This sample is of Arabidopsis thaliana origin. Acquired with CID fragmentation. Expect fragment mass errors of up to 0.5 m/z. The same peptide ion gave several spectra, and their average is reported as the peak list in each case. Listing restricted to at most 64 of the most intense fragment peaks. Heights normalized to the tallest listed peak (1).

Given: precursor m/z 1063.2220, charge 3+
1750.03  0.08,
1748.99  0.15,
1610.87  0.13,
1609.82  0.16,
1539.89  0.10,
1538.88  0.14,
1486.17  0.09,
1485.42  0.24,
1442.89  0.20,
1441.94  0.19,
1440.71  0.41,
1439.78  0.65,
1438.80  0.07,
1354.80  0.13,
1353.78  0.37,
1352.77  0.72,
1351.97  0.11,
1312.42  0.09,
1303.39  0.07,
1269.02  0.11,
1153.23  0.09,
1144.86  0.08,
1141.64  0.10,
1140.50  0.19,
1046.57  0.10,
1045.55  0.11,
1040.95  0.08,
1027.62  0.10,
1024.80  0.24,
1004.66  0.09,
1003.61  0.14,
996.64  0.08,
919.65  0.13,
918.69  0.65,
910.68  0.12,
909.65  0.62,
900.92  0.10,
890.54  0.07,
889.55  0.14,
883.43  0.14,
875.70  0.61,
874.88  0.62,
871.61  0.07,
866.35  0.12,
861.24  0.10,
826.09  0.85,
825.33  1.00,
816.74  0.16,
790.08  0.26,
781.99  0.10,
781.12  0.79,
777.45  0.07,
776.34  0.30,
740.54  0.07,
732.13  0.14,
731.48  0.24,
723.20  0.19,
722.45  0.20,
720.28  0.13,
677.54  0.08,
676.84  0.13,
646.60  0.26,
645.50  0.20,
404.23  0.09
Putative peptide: [iTRAQ8plex]-STLAGHTGYVSTVAVSPDGSLC[Carbamidomethyl]ASGGK[iTRAQ8plex]
Confidence: confident
Modifications: an iTRAQ 8-plex tag on the N-terminus, carbamidomethylation on C22 and an iTRAQ 8-plex tag on K27
Elemental formula: C122[13C]14H223N37[15N]2O46S
Calculated monoisotopic mass: 3186.6441 Da
Bond coverage: 14 of 26
Source protein: Small ribosomal subunit protein RACK1z (RACK1A, O24456)
Protein's organism: Arabidopsis thaliana
Assignments: 825.33 = b14++, 781.12 = b13-H2O++, 1352.77 = y11, 918.69 = b16++, 1439.78 = y12, 874.88 = b15++, 909.65 = b16-H2O++, 1440.71 = y12 M+1, 1353.78 = y11 M+1, 646.60 = b10++, 790.08 = b13++, 1024.80 = b18++, 723.20 = y5, 1140.50 = y9, 816.74 = b14-H2O++, 1609.82 = y14, 1748.99 = b15, 883.43 = y6, 1538.88 = y13, 1610.87 = y14 M+1, 676.84 = y11++, 720.28 = y12++, 866.35 = y6-NH3 or b15-H2O++, 1269.02 = b23++, 1141.64 = y9 M+1, 1539.89 = y13 M+1, 1153.23 = b21++, 1312.42 = b24++, 1750.03 = b15 M+1, 996.64 = y7, 677.54 = b4, 1303.39 = b24-H2O++, 740.54 = b12++, 871.61 = b6